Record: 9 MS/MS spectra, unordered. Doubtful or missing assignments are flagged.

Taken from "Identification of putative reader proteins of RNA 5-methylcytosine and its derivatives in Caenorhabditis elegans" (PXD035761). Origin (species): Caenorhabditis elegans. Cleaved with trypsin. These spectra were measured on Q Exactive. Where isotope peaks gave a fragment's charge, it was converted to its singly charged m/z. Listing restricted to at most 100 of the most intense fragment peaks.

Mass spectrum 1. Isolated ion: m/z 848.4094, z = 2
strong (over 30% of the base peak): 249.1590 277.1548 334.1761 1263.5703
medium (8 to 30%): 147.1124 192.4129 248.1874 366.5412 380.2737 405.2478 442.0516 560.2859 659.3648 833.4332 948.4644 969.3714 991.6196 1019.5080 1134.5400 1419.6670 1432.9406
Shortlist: {"YLGVEDAN(deam)NLTTEQK": "90%", "YLGVEDANN(deam)LTTEQK": "5%"}
Calculated monoisotopic mass: 1694.7999 Da
Explained peaks, assuming the first: a2 at 249.1590, b2 at 277.1548, b3 at 334.1761, y11 at 1263.5703, y13 at 1419.6670, y8 at 948.4644, y10 at 1134.5400, y9 at 1019.5080, y7 at 833.4332, y1 at 147.1124

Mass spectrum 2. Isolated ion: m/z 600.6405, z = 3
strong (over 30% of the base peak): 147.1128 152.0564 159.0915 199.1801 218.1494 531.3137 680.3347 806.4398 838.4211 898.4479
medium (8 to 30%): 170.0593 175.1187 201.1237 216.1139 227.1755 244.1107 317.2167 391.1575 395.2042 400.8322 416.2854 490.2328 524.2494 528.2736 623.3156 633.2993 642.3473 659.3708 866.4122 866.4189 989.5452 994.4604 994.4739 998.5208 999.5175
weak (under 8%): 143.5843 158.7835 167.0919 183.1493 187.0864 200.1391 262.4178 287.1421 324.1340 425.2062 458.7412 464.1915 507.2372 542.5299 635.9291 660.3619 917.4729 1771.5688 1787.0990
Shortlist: {"LSH(cam)EVGWQFQDVVAK": "60%", "(cam)-LSHEVGWQFQDVVAK": "10%", "something unlisted": "30%"}
Explained peaks, assuming the first: y7 at 806.4398, a7 at 838.4211, imm W at 159.0915, y2 at 218.1494, b6 at 680.3347, y1 at 147.1128, y5 at 531.3137, y6 at 659.3708, y3 at 317.2167, b4 at 524.2494, b2 at 201.1237, b8 at 994.4739, b5 at 623.3156, b7 at 866.4122, y6-17 at 642.3473, y4 at 416.2854, FQDV internal at 490.2328, b3 at 395.2042, y8-17 at 917.4729, y2-18 at 200.1391, y8-18^2 at 458.7412

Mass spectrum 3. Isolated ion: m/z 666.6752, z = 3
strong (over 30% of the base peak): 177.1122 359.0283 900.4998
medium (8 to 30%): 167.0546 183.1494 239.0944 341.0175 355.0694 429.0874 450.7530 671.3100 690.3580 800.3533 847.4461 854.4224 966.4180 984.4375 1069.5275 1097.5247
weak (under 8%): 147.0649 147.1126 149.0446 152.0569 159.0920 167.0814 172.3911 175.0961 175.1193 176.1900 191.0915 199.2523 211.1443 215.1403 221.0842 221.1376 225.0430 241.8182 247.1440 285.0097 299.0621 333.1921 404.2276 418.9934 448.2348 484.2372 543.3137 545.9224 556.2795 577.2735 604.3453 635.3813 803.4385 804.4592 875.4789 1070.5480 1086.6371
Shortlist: {"GRNIDDEPSLPLLEC(cam)LR isolated at M+1": "99%"}
Calculated monoisotopic mass: 1996.0048 Da
Explained peaks: y7 at 900.4998, y5 at 690.3580, b7 at 800.3533, b9-18 at 966.4180, b6 at 671.3100, y7^2 at 450.7530, b9 at 984.4375, b10 at 1097.5247, a10 at 1069.5275, y6 at 803.4385, y4 at 577.2735, y3 at 448.2348, b5 at 556.2795, y1 at 175.1193

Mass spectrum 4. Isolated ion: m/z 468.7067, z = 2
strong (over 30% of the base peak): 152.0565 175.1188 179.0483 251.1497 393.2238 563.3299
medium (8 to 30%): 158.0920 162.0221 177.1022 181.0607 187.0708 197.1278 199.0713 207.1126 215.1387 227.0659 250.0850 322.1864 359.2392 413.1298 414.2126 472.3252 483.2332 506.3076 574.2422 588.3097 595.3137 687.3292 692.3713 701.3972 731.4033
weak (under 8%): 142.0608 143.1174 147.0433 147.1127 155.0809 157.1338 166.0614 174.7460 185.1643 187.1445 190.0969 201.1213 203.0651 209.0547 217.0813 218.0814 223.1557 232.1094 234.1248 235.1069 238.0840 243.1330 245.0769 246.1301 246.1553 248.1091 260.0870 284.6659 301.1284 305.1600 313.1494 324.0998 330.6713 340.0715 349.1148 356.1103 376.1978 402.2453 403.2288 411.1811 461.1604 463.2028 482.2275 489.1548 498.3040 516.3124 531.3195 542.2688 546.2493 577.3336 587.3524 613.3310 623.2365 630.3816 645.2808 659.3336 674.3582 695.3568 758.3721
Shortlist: {"LHYC(cam)IAC(cam)": "95%"}
Calculated monoisotopic mass: 935.3993 Da
Explained peaks: y1 at 179.0483, b2 at 251.1497, b4 at 574.2422, y2 at 250.0850, b3 at 414.2126, b5 at 687.3292, a4 at 546.2493, HYC(cam) internal at 461.1604, a2 at 223.1557, a5 at 659.3336

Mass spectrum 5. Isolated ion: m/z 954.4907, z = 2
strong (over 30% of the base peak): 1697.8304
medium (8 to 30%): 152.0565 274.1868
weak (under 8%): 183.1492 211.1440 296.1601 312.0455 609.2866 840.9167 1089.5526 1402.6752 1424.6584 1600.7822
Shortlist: {"PLPPTPTDGENTLVSDVR": "90%"}
Calculated monoisotopic mass: 1906.9636 Da
Explained peaks: y16 at 1697.8304, y2 at 274.1868, y10 at 1089.5526, y13 at 1402.6752, PPTPTD internal at 609.2866, PPT internal at 296.1601, b2 at 211.1440, y15 at 1600.7822, a2 at 183.1492

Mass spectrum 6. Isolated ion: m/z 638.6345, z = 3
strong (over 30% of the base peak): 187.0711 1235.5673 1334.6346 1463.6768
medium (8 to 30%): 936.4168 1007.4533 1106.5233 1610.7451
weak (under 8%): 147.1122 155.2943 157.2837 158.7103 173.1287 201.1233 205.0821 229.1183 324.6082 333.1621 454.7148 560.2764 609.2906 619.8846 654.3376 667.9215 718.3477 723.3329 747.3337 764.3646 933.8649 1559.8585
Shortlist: {"EGERPTEHAVEVEFVEG": "99%"}
Calculated monoisotopic mass: 1912.8803 Da
Explained peaks: b13 at 1463.6768, b11 at 1235.5673, b2 at 187.0711, b12 at 1334.6346, b14 at 1610.7451, b9 at 1007.4533, b10 at 1106.5233, b8 at 936.4168, b13-18^2 at 723.3329, VE internal at 229.1183, VE-28 internal at 201.1233, y2 at 205.0821

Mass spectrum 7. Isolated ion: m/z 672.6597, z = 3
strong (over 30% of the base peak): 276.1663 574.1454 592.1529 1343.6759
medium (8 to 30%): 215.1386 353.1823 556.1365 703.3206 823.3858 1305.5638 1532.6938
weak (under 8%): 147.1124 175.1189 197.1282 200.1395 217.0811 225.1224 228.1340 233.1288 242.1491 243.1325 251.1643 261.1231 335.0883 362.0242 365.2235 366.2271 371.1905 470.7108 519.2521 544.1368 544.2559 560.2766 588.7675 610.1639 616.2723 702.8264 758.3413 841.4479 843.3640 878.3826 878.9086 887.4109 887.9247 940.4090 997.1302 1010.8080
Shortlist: {"ELQLQVEEEQRN(deam)GADTR": "95%"}
Calculated monoisotopic mass: 2014.9556 Da
Explained peaks: y2 at 276.1663, b3-18 at 353.1823, y11 at 1305.5638, y13 at 1532.6938, y14^2 at 823.3858, a2 at 215.1386, y12^2 at 702.8264, y5 at 519.2521, y10^2 at 588.7675, y13-17^2 at 758.3413, y15^2 at 887.4109, y1 at 175.1189, b3 at 371.1905, b2 at 243.1325, y15-17^2 at 878.9086, y6-18 at 616.2723, b2-18 at 225.1224

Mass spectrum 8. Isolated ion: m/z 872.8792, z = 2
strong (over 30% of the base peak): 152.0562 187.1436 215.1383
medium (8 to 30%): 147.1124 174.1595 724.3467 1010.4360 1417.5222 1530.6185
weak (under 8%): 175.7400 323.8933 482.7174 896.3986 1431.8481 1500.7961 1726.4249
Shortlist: {"TLLSC(cam)C(cam)GGGN(deam)SDEFVK": "85%", "something unlisted": "15%"}
Calculated monoisotopic mass: 1743.7444 Da
Explained peaks: b2 at 215.1383, a2 at 187.1436, y13 at 1417.5222, y1 at 147.1124, y10 at 1010.4360, y6 at 724.3467, y14 at 1530.6185, y8 at 896.3986

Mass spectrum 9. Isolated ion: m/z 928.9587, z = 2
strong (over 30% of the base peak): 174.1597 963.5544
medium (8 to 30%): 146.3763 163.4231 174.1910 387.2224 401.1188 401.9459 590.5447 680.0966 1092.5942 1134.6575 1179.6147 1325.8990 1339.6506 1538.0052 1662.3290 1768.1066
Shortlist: {"LFQEC(cam)SEPTYTILGAK": "90%"}
Calculated monoisotopic mass: 1855.9026 Da
Explained peaks: y9 at 963.5544, y11 at 1179.6147, y12 at 1339.6506, y10 at 1092.5942